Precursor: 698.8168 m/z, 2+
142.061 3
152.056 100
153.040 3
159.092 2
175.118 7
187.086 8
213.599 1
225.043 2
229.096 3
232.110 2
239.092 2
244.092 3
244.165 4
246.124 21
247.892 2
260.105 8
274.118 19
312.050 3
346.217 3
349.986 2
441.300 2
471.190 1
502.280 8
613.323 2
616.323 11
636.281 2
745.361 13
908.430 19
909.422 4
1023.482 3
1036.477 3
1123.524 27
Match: SWSQYENPMVR [secure, 99%]
Modified residues: none; Calculated mass: 1395.6241 Da; Matched intensity: 46%; Bonds covered: 7 of 10; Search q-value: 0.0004; Source protein: Laminin-like protein epi-1 (epi-1, Q21313); Protein positions: 86-96; Organism: Caenorhabditis elegans; Order not shown by the fragments: S1-W2, P8-V10
Ion assignments:
142.061 3 ?
152.056 100 ?
153.040 3 ?
159.092 2 immonium W
175.118 7 y(1)
187.086 8 ?
213.599 1 ?
225.043 2 ?
229.096 3 ?
232.110 2 ?
239.092 2 ?
244.092 3 int EN
244.165 4 ?
246.124 21 a(2)
247.892 2 ?
260.105 8 ?
274.118 19 b(2)
312.050 3 ?
346.217 3 ?
349.986 2 ?
441.300 2 ?
471.190 1 ?
502.280 8 y(4)
613.323 2 ?
616.323 11 y(5)
636.281 2 ?
745.361 13 y(6)
908.430 19 y(7)
909.422 4 ?
1023.482 3 ?
1036.477 3 y(8)
1123.524 27 y(9)

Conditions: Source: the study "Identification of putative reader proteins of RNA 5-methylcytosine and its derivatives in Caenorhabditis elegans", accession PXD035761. Species: Caenorhabditis elegans. Whole-worm lysate pulldown with biotinylated modified RNA baits; TCEP reduction, iodoacetamide alkylation, Lys-C/trypsin digestion, C18 desalting; nano RP-LC (50 cm EASY-Spray C18, 4 h gradient) on Q Exactive, DDA top-15 HCD; MaxQuant, iBAQ. Enzyme used for proteolysis: trypsin. MS instrument: Q Exactive. Fragments with a clear isotope pattern were recalculated as singly charged ions.